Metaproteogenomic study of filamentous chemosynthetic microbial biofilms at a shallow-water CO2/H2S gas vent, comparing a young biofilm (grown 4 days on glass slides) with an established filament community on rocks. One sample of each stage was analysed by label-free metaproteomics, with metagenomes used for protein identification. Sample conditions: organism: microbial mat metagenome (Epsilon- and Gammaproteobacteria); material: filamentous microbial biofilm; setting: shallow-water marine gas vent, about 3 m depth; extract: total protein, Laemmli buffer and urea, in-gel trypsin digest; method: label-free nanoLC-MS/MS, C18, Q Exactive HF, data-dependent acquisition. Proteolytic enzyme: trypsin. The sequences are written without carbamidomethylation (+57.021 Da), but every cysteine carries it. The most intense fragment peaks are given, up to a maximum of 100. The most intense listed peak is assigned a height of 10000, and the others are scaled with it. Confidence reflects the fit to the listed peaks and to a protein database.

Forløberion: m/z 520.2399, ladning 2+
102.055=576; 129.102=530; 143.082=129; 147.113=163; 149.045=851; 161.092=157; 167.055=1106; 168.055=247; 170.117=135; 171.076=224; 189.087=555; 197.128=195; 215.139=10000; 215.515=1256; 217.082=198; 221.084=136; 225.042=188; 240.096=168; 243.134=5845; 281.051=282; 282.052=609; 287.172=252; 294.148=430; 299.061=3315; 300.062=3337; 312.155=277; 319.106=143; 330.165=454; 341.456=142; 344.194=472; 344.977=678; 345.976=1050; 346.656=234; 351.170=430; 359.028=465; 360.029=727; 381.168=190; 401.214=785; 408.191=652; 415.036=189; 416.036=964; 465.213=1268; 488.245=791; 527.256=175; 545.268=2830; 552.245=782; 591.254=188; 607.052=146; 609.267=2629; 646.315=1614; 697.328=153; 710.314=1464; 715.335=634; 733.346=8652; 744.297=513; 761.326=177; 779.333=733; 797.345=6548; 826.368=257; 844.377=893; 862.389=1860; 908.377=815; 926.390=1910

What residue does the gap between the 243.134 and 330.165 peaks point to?
The gap amounts to 87.031; the matching residue is serine (S) at residue mass 87.032.

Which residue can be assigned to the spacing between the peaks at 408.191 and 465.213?
Observed difference: 57.022. Matching residue: glycine (G). Residue mass: 57.021.

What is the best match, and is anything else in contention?
IESTGSGGGM(ox)K (very strong)

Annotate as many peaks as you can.
- 102.055: immonium E
- 129.102: y1-H2O
- 147.113: y1
- 161.092: internal ST-CO
- 171.076: internal ST-H2O
- 189.087: internal ST
- 215.139: a2
- 217.082: internal ES
- 243.134: b2
- 287.172: y3-CH4SO
- 294.148: y2
- 312.155: b3-H2O
- 319.106: internal GGGM(ox)
- 330.165: b3
- 344.194: y4-CH4SO
- 346.656: y8-H2O(2+)
- 351.170: y3
- 401.214: y5-CH4SO
- 408.191: y4
- 465.213: y5
- 488.245: y6-CH4SO
- 545.268: y7-CH4SO
- 552.245: y6
- 591.254: y7-H2O
- 609.267: y7
- 646.315: y8-CH4SO
- 710.314: y8
- 733.346: y9-CH4SO
- 779.333: y9-H2O
- 797.345: y9
- 862.389: y10-CH4SO
- 908.377: y10-H2O
- 926.390: y10

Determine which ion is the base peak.
That peak, m/z 215.139, is a2: the first 2 residues (IE), charge 1+, minus CO.

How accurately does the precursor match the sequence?
The m/z calculates to 520.2399, so the error is +0.1 ppm.

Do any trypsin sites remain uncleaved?
Missed cleavages: none.

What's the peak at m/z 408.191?
m/z 408.191 represents y4, namely the last 4 residues (GGMK), charge 1+.